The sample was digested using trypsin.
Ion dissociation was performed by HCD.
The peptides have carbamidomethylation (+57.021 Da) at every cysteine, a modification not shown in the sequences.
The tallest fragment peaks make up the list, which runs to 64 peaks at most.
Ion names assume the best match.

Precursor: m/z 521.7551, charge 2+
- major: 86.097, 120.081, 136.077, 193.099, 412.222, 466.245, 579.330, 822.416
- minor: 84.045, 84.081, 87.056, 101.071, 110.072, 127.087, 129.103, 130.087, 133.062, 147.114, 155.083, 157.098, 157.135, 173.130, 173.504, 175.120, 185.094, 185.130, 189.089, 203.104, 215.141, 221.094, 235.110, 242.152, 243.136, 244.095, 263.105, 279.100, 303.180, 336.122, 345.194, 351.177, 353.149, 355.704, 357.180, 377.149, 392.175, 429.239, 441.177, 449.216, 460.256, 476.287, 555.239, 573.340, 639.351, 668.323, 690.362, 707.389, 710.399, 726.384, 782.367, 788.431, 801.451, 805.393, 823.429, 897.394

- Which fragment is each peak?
  175.12 (y1 +R), 303.18 (y3 +GA), 466.25 (y4 +Y), 579.33 (y5 +L), 707.39 (y6 +Q), 822.42 (y7 +D), 221.09 (b2 +GY), 336.12 (b3 +D), 449.22 (y4-NH3), 690.36 (y6-NH3), 805.39 (y7-NH3), 193.10 (a2), 242.15 (int(QL)), 244.10 (int(DQ)), 279.10 (int(YD)), 357.18 (int(DQL)), 84.05 (imm(Q-NH3)), 86.10 (imm(L/I)), 101.07 (imm(Q)), 136.08 (imm(Y))

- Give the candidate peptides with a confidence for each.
  GYDQLYGAR
Conf.: near certain, 99%
Lower-ranked matches: none in contention

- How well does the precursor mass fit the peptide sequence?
  The calculated m/z equals 521.7513; accordingly, the error equals +7.4 ppm.

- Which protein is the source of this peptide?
  Heat shock protein 78, mitochondrial (HSP78, P33416), residues 747 to 755.